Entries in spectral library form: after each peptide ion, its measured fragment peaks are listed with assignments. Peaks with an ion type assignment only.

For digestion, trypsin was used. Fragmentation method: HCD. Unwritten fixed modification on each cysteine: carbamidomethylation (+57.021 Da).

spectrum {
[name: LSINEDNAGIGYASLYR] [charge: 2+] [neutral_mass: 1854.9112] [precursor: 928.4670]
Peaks
136.0757[17] <Y immonium>
173.1288[11] <a2>
175.1195[18] <y1>
183.1130[5] <b2-H2O>
201.1236[27] <b2>
216.0980[11] <internal NE-CO>
228.1349[11] <internal IN>
242.1504[11] <internal AGI>
244.0923[9] <internal NE>
245.0773[11] <internal ED>
296.1974[9] <b3-H2O>
315.1678[5] <internal SIN>
338.1819[10] <y2>
357.1789[11] <internal INE>
451.2666[5] <y3>
538.2988[18] <y4>
557.2907[4] <b5>
609.3384[23] <y5>
772.4041[15] <y6>
829.4216[100] <y7>
840.3779[8] <b8-NH3>
942.5059[23] <y8>
999.5266[85] <y9>
1070.5620[39] <y10>
1184.6066[35] <y11>
1282.6084[5] <y12-NH3>
1299.6344[44] <y12>
1428.6704[23] <y13>
1542.7178[32] <y14>
}
Probability correct: 0.99

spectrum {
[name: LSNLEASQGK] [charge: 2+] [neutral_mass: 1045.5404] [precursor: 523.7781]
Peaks
129.1025[32] <y1-H2O>
130.0871[4] <y1-NH3>
147.1124[10] <y1>
173.1286[47] <a2>
183.1127[8] <b2-H2O>
200.1391[26] <internal NL-CO>
201.1234[31] <b2>
202.0823[17] <internal SN>
204.1336[15] <y2>
228.1342[13] <internal NL>
297.1547[12] <b3-H2O>
314.1812[3] <y3-H2O>
315.1658[42] <b3>
332.1934[9] <y3>
357.1737[3] <internal NLE>
366.6978[3] <y7++>
419.2248[29] <y4>
472.2486[3] <y5-H2O>
490.2622[63] <y5>
601.2919[19] <y6-H2O>
619.3052[100] <y6>
732.3900[42] <y7>
829.4063[13] <y8-NH3>
846.4318[60] <y8>
915.4530[8] <y9-H2O>
916.4387[17] <y9-NH3>
933.4635[59] <y9>
}
Probability correct: 0.99

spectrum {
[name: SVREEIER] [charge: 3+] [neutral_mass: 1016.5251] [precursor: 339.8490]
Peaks
158.0923[3] <y1-NH3>
159.1129[68] <a2>
169.0967[6] <b2-H2O>
175.1189[32] <y1>
187.1078[8] <b2>
286.1509[11] <y2-H2O>
304.1607[32] <y2>
407.2150[16] <y6-H2O++>
407.7074[11] <y6-NH3++>
415.1928[8] <internal REE>
416.2194[100] <y6++>
417.2481[21] <y3>
456.7483[10] <y7-H2O++>
465.7534[40] <y7++>
472.2484[4] <b4>
528.2770[8] <y4-H2O>
546.2861[4] <y4>
573.3010[7] <a5>
583.2849[3] <b5-H2O>
601.2957[21] <b5>
657.3138[6] <y5-H2O>
675.3292[7] <y5>
}
Probability correct: 0.99

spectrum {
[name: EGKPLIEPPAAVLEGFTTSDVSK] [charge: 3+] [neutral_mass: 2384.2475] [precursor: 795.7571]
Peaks
120.0810[38] <F immonium>
129.1022[41] <y1-H2O>
147.1125[14] <y1>
169.0969[6] <internal PA>
183.1487[11] <internal PL-CO>
186.1237[14] <internal GK>
211.1439[15] <internal PL>
215.1379[19] <internal IE-CO>
227.1021[6] <internal EP>
234.1451[18] <y2>
243.1339[17] <internal IE>
266.1505[14] <internal PPA>
333.2127[10] <y3>
337.1854[16] <internal PPAA>
436.2550[14] <internal PPAAV>
453.2699[12] <internal PLIE>
516.7914[18] <b10++>
535.2692[16] <y5>
552.3092[30] <b11++>
601.8393[25] <b12++>
636.3198[27] <y6>
638.3802[14] <b6>
737.3649[39] <y7>
749.4168[16] <b7-H2O>
767.4277[31] <b7>
809.9239[21] <y16++>
884.4368[29] <y8>
941.4585[100] <y9>
1032.5541[12] <b10>
1052.4918[13] <y10-H2O>
1070.4972[68] <y10>
1085.5870[17] <b11-H2O>
1103.6096[41] <b11>
1183.5732[36] <y11>
1185.6343[6] <b12-NH3>
1202.6752[36] <b12>
1282.6334[6] <y12>
}
Probability correct: 0.99